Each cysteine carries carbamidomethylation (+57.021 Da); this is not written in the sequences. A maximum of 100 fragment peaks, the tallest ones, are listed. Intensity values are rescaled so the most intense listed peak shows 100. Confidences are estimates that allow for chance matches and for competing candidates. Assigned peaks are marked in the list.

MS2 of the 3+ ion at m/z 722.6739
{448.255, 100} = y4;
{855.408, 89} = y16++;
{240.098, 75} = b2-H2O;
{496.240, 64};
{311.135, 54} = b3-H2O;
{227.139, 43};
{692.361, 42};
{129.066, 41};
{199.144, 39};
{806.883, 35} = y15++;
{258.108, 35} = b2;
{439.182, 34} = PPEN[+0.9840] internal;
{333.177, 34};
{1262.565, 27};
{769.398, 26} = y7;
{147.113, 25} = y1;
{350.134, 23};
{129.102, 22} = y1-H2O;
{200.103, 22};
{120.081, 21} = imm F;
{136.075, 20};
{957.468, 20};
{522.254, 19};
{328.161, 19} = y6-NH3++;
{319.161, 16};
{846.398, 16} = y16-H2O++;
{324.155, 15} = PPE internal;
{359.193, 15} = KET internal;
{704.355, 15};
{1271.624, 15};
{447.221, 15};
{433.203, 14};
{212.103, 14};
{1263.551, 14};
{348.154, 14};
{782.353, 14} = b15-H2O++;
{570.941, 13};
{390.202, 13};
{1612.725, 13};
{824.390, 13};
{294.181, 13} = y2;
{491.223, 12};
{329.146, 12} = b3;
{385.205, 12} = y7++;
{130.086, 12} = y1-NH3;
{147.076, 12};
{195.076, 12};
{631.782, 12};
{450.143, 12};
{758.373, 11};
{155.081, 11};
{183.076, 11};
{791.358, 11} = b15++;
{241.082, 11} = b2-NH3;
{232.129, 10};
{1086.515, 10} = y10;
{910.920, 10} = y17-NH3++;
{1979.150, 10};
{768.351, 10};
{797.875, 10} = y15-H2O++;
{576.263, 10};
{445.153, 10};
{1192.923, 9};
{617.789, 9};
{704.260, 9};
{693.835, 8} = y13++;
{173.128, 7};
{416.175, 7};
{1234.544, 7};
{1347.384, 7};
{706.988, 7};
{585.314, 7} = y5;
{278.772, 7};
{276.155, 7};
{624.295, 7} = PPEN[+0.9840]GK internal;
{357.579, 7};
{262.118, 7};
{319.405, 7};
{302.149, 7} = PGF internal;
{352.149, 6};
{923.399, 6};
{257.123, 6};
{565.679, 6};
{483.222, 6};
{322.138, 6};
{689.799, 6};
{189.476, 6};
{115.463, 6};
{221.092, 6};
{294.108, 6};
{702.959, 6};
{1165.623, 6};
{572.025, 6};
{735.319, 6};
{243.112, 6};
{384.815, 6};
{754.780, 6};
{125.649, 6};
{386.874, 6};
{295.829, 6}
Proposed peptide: EQAQPPEN[+0.9840]GKETSPSHPGFK [0.99]
Modified residues: deamidation on N8; Chemical formula: C93H140N26O34; Mass error: -1.2 ppm; Share of listed intensity explained: 44%; Cleavages seen: 11 of 19; Source protein: Transforming acidic coiled-coil-containing protein 2 (TACC2, O95359); Position in protein: 847-866; Organism: Homo sapiens; Precursor neutral mass: 2165.000 Da

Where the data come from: Taxonomy: Homo sapiens. Sample conditions: clinical group: histologically normal; time: adult; material: urinary bladder; extract: basic reversed-phase peptide fractionation; method: basic reversed-phase fractionation, LTQ Orbitrap Elite; fraction: 15. Digestion enzyme: trypsin. Fragmentation mode: HCD.